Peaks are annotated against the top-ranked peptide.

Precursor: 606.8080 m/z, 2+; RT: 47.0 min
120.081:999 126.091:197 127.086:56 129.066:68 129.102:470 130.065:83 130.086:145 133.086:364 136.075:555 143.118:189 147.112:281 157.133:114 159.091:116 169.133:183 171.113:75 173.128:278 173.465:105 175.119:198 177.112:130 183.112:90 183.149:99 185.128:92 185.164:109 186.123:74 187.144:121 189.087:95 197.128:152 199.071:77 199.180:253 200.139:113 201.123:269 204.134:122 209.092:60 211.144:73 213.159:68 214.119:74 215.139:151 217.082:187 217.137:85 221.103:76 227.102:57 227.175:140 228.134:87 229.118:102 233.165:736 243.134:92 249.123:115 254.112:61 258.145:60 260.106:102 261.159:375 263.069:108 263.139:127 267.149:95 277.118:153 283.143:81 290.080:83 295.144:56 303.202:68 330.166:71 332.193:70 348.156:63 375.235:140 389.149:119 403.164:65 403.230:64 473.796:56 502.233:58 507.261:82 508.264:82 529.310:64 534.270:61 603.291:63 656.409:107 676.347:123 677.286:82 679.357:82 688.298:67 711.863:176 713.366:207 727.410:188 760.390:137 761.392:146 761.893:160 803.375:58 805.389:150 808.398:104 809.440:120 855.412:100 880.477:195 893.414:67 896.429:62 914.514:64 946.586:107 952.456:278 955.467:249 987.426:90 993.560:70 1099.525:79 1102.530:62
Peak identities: imm. F (120.081), y1-H2O (129.102), y1-NH3 (130.086), y1 (147.112), a2 (233.165), b2 (261.159), y7-NH3^2 (330.166), y3 (332.193), internal-FEA (348.156), internal-EAAM (403.164), y4 (403.230), y5 (534.270), y7 (676.347), y8 (805.389), b9 (952.456), y10 (1099.525)
Best candidate: IFFEAAMAANK (99%)
Modified residues: none | Matched intensity: 29% | Cleavages seen: 9 of 10 | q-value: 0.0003 | Neutral mass: 1211.601 Da

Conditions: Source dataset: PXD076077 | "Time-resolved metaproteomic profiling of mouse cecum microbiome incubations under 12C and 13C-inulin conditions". Proteolysis: trypsin. MS instrument: Orbitrap Fusion | fragmentation: HCD.